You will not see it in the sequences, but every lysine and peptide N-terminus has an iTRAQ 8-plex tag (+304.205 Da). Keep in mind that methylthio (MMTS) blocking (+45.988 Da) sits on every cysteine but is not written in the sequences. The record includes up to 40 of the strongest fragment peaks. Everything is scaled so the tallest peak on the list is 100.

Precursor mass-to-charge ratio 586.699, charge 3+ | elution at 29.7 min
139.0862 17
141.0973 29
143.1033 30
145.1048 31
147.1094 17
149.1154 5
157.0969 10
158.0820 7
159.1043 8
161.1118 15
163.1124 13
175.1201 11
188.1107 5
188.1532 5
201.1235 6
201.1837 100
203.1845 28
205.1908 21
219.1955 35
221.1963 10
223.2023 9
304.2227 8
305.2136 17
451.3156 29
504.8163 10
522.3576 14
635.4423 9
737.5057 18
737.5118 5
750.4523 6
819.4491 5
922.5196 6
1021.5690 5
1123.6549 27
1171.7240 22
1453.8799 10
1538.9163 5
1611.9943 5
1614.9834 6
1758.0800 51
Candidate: KVGDDIAK
Probability: 99%
Elemental formula: C57[13C]21H136N19[15N]3O22
Share of listed intensity explained: 27%
Backbone bonds with an ion: 6 of 7
Protein's organism: Homo sapiens
Observed mass: 1757.075 Da
Stretches of unproven order: G3-D4
Fragment annotation: cleaved tag 305.21, y1 451.32, b4²⁺ 504.82, y2 522.36, y3 635.44, b1 737.51, y4 750.45, y6 922.52, y7 1021.57, b5 1123.65, precursor 1758.08

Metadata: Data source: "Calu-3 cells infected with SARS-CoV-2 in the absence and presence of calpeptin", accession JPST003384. The sample derives from Homo sapiens. Experimental condition: strain: Calu-3; material: cells. Digestion enzyme: trypsin. Mass spectrometer: TripleTOF 5600.